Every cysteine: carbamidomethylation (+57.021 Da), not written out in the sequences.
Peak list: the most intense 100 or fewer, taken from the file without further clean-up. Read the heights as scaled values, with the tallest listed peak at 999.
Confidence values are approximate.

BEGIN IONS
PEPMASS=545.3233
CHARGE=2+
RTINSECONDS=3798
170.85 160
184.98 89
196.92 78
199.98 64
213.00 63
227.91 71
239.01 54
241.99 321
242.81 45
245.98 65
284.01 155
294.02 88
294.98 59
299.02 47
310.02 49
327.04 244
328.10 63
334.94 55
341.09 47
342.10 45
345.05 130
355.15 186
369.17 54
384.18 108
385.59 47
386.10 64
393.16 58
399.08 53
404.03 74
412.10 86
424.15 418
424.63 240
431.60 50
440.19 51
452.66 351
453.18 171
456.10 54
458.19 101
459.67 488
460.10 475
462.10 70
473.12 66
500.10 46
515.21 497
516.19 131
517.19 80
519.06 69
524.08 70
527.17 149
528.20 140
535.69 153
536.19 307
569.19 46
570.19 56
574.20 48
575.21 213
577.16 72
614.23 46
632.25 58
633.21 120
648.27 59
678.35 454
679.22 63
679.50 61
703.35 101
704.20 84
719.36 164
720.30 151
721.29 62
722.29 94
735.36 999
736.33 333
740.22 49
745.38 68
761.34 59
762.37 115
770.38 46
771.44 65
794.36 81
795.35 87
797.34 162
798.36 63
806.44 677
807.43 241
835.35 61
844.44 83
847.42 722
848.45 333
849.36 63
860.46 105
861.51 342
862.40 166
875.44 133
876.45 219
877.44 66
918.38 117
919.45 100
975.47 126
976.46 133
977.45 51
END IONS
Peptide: LGIAGYGLVAR 99%
Modified residues: none
Error: -2.0 ppm
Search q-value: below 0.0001
Observed mass: 1088.632 Da
Order taken from the database: A10-R11
Identified fragments: [(284.01, "b3+"), (327.04, "y3-H2O+ or a4+"), (345.05, "y3+"), (355.15, "b4+"), (384.18, "a5+"), (412.10, "b5+"), (440.19, "y4-H2O+"), (458.19, "y4+"), (460.10, "y9++"), (515.21, "y5+"), (516.19, "y5+ iso1"), (536.19, "precursor-H2O++"), (575.21, "b6+"), (614.23, "b7-H2O+"), (632.25, "b7+"), (678.35, "y6+"), (679.22, "y6+ iso1"), (735.36, "y7+"), (736.33, "y7+ iso1"), (745.38, "b8+"), (806.44, "y8+"), (807.43, "y8+ iso1"), (844.44, "b9+"), (919.45, "y9+"), (976.46, "y10+"), (977.45, "y10+ iso1")]

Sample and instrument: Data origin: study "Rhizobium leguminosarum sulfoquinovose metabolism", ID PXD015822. The sample was prepared from Rhizobium cf. leguminosarum. The study examines how Rhizobium leguminosarum metabolises sulfoquinovose by comparing whole-cell proteomes of cultures grown with and without sulfoquinovose. Five biological replicates per growth condition were analysed by label-free quantification. The sample: material: whole cell lysate; treatment: sulfoquinovose. Digestion was done with trypsin. Instrument used: LTQ Orbitrap Elite. Fragmentation used: CID. Fragment masses are of low resolution, good to about 0.5 m/z.